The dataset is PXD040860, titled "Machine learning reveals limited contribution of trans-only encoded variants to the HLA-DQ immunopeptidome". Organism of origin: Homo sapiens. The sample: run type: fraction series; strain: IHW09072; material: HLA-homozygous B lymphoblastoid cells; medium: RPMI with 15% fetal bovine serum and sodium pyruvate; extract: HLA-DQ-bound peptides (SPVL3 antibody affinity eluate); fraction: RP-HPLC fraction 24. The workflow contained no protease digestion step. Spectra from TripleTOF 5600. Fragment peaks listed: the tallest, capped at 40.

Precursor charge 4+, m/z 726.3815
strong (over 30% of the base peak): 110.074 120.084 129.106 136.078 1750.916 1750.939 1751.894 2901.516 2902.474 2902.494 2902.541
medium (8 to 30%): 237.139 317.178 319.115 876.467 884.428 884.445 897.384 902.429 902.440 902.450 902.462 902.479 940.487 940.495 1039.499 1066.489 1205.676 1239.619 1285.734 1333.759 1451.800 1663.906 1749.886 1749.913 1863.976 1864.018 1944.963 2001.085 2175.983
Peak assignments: 1663.906 [y13]; 1750.916 [y14]; 1863.976 [y15]; 2001.085 [y16]; 902.450 [b8]; 1039.499 [b9]; 1239.619 [b11]; 940.495 [y7-NH3]; 237.139 [b2-NH3]; 884.445 [b8-H2O]; 2902.494 [precursor]; 110.074 [Imm-H]; 136.078 [Imm-Y]; 1751.894 [y14 isotope]
Candidates:
1. RPGFQQTSHLSSYEIITPWRLTRE: weak
Precursor neutral mass: 2901.497 Da